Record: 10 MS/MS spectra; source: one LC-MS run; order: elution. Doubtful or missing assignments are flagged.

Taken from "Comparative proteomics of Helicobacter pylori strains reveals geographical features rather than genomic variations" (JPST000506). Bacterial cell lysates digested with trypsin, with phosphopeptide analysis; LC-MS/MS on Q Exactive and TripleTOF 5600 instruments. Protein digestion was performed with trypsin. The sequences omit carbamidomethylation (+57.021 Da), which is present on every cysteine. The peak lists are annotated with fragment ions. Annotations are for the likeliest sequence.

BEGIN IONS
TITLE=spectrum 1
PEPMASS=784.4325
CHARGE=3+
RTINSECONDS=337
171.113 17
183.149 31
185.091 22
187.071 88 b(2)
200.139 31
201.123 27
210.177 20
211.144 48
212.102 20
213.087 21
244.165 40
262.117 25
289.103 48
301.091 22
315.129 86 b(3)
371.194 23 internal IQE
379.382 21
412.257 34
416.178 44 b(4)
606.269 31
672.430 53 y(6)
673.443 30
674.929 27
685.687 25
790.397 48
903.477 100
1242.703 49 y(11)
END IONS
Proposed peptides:
1) DAQTPIIQELDVNNKPLLTTK: 0.90
Modified residues: none | Share of listed intensity explained: 33%

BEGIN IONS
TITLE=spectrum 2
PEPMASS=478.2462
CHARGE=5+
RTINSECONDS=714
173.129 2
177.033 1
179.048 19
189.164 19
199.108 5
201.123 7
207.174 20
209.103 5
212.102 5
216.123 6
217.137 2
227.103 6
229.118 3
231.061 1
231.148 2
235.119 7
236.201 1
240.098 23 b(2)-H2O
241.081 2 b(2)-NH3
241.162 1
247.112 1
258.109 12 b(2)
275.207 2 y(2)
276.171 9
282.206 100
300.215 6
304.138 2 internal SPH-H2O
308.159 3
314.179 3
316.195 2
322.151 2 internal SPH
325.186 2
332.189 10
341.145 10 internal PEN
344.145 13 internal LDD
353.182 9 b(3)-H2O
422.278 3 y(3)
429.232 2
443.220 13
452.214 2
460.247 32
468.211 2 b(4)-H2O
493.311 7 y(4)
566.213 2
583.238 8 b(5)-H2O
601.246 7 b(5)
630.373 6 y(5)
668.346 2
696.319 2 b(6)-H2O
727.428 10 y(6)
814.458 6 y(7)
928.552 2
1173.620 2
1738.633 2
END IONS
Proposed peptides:
1) EQLDDIFKPENMLSPHAFKK: 0.90
Modified residues: none | Share of listed intensity explained: 29% | From protein: Aspartate ammonia-lyase (aspA, P56149)

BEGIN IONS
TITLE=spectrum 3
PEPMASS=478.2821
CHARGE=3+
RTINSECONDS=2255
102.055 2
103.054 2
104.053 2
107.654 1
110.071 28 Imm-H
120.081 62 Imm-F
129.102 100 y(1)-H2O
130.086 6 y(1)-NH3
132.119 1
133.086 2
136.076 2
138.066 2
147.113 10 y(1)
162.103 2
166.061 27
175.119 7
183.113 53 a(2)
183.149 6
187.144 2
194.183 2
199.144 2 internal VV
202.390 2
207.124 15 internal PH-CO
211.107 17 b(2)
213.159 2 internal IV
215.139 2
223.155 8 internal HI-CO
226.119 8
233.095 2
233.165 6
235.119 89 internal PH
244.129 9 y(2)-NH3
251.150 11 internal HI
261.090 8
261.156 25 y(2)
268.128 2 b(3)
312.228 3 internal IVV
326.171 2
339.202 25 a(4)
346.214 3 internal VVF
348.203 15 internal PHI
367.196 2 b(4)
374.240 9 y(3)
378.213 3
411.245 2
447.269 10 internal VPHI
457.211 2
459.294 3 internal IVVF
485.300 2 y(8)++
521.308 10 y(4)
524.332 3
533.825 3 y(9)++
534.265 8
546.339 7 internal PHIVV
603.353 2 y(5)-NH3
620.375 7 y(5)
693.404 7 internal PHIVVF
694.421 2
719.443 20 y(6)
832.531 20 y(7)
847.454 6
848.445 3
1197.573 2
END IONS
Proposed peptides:
1) (pyro)-QVGVPHIVVFLNK: 0.99
Modified residues: cyclisation to pyroglutamate on the N-terminus | Share of listed intensity explained: 83% | From protein: Elongation factor Tu (tuf, P56003)

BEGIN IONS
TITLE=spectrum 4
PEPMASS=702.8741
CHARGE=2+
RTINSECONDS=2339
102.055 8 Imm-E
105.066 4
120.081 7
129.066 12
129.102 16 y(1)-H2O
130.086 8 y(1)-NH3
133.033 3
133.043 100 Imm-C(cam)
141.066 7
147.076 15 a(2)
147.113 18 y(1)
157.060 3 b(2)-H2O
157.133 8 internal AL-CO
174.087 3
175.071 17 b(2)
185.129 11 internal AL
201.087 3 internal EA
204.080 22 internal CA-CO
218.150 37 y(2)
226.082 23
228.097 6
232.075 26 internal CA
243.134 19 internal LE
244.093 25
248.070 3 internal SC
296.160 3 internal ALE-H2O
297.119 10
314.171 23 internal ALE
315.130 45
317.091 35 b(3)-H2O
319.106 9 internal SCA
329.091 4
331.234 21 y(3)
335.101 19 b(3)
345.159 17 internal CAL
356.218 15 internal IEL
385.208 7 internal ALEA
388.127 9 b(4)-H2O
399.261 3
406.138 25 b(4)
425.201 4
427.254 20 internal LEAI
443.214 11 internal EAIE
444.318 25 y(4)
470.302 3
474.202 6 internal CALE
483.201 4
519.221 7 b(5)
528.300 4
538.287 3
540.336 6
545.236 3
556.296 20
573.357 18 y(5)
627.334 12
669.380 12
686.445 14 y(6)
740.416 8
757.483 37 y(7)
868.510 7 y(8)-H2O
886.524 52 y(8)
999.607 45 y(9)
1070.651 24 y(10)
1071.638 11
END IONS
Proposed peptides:
1) SSCALEAIELIAK: 0.99
Modified residues: only the fixed ones | Share of listed intensity explained: 76%

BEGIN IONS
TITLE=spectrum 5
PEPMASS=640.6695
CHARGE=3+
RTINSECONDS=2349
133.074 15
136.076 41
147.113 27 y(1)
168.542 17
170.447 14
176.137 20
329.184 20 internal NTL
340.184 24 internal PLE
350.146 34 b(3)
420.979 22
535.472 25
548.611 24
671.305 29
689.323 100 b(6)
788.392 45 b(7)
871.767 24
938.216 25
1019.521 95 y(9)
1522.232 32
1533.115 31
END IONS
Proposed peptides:
1) (pyro)-QHTPLEVIGVDCNTLIK: 0.90
Modified residues: cyclisation to pyroglutamate on the N-terminus | Share of listed intensity explained: 52%

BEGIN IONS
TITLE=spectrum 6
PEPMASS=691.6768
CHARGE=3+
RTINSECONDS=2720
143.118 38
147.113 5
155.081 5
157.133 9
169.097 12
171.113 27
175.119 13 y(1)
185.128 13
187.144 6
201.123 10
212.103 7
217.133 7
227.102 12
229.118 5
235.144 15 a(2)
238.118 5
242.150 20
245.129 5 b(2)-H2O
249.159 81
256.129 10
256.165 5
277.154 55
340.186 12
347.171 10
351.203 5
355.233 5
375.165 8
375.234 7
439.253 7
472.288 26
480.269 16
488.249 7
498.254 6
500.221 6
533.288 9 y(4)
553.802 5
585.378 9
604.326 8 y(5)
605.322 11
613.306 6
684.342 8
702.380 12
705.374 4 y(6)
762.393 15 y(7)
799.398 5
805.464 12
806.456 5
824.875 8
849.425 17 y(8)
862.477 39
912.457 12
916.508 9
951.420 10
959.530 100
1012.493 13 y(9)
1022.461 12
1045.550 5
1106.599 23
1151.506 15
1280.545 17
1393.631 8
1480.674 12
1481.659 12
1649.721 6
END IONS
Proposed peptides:
1) VYPELVTCVYSGTAMLNR: 0.90
Modified residues: only the fixed ones | Share of listed intensity explained: 11%

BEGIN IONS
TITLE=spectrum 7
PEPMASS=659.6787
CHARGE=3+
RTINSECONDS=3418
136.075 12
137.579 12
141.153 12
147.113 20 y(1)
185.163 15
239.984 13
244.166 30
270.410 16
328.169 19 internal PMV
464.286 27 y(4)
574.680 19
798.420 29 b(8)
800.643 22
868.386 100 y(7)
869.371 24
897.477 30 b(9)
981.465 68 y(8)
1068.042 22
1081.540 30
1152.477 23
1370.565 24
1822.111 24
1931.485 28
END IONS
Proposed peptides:
1) DKPMVLGGVVLDCEFGLK: 0.90
Modified residues: only the fixed ones | Share of listed intensity explained: 47% | From protein: Bifunctional enzyme IspD/IspF (ispDF, O25664)

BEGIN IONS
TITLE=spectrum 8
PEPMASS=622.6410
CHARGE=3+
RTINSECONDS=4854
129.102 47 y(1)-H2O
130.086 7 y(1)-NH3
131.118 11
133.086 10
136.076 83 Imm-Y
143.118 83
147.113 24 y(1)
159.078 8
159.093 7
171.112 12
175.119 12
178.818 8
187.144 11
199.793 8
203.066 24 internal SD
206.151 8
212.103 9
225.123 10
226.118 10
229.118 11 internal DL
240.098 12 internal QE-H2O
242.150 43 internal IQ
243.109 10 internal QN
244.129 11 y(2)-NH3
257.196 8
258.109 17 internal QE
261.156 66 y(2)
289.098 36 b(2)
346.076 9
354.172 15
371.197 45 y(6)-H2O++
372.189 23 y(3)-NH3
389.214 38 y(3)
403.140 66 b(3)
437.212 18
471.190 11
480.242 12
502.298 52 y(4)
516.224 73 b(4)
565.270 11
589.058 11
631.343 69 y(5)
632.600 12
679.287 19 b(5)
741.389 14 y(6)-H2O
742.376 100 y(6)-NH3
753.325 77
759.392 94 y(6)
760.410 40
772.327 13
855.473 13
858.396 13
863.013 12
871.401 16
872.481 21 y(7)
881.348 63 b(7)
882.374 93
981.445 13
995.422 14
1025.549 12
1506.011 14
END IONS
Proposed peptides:
1) CQNLYSDLIQEIQNK: 0.99
Modified residues: only the fixed ones | Share of listed intensity explained: 62%

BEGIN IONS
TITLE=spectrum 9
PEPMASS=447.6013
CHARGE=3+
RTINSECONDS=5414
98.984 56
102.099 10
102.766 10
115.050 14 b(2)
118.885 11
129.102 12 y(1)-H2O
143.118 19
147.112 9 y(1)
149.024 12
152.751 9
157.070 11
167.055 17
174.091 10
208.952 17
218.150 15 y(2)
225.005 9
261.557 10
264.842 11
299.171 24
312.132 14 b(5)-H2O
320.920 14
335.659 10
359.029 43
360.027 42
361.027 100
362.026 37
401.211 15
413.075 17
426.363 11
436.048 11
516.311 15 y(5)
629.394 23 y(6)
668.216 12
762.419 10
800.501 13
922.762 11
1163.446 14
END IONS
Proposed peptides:
1) GGGSAVIGLLNALAK: 0.90
Modified residues: none | Share of listed intensity explained: 15% | From protein: Cytosol aminopeptidase (pepA, O25294)

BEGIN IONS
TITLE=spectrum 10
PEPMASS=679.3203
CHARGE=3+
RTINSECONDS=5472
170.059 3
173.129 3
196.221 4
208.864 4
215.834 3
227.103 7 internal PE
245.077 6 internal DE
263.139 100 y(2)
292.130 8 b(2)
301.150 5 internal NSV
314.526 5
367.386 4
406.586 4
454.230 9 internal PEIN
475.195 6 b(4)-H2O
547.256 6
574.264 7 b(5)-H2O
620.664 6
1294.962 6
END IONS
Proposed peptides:
1) YQNSVPEINIDEEEIPF: 0.60
2) something unlisted: 0.40